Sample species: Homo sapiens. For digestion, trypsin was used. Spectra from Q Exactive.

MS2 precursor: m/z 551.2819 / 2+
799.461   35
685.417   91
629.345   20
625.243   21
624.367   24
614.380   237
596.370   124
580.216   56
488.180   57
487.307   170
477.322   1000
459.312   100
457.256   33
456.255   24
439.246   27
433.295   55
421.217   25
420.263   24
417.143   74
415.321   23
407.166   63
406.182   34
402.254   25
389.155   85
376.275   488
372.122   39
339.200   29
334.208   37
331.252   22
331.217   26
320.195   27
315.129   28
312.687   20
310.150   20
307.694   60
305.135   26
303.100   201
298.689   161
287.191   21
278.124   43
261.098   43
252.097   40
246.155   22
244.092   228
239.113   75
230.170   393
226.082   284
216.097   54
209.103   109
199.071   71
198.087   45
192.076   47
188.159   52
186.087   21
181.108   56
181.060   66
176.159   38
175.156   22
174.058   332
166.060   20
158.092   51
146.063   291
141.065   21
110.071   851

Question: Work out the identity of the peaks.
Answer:
H immonium	110.07
a1	146.06
int NA-CO	158.09
b1	174.06
int AH-CO	181.11
int NA	186.09
int AH	209.10
int EN-CO	216.10
int EN-H2O	226.08
intact tag	230.17
int HT	239.11
int EN	244.09
b2	303.10
int AHT	310.15
int ENA	315.13
y4-H2O 2+	334.21
y1	376.28
b3	417.14
y2-H2O	459.31
y2	477.32
b4	488.18
y3-H2O	596.37
y3	614.38
b5	625.24
y4	685.42
y5	799.46

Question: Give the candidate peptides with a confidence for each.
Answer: (ac)-MENAHTK(tmt)
Probability: 99%
Runners-up: nothing close

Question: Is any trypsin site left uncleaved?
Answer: None present.